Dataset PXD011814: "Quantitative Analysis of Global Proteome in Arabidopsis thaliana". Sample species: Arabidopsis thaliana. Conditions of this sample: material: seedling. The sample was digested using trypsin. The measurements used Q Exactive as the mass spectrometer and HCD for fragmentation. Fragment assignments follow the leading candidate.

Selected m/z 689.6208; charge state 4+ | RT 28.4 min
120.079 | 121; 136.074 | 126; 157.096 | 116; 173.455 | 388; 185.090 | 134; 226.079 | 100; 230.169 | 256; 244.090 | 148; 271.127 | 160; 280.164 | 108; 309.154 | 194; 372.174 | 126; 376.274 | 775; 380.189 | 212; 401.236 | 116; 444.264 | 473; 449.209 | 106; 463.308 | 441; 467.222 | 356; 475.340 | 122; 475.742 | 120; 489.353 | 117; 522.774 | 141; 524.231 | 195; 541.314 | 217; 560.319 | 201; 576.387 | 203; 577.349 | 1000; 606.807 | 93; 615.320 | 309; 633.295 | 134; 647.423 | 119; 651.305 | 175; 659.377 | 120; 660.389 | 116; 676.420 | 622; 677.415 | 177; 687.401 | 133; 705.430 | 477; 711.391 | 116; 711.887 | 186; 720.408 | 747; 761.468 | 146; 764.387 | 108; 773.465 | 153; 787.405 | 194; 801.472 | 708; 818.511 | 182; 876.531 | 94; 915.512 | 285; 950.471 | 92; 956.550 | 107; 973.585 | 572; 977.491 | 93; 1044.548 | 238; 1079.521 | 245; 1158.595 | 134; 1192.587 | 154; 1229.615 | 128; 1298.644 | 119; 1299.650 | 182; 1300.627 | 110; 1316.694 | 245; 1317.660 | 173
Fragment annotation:
y1 +K(tmt): 376.274
y2 +S: 463.308
y3 +N: 577.349
y4 +V: 676.420
y6 +SI: 876.531
y7 +P: 973.585
y12++: 720.408
b2 +(tmt)-VD: 444.264
b3 +P: 541.314
b5 +FL: 801.472
b6 +N: 915.512
b7 +E: 1044.548
b8 +N: 1158.595
b9 +A: 1229.615
y3-NH3: 560.319
y7-NH3: 956.550
y12-H2O++: 711.391
y12-NH3++: 711.887
b10-H2O: 1298.644
b10-NH3: 1299.650
internal SP-CO: 157.096
internal SP: 185.090
internal NE-H2O: 226.079
internal NE: 244.090
internal PPN: 309.154
internal PPNA: 380.189
internal PPNAS: 467.222
F immonium: 120.079
intact tag: 230.169
Suggested sequence: (tmt)-VDPFLNENASPPNASPSIVNSK(tmt), almost certain, 99%
Modified residues: a TMT 6/10/11-plex tag on the N-terminus and a TMT 6/10/11-plex tag on K22
Matched intensity: 61%
Bonds covered: 14 of 21
Likely interfering peptide: (tmt)-SVNEQYEILNSAIK(tmt) (3+), giving y4 647.423, y5 761.468, b6 950.471, b7 1079.521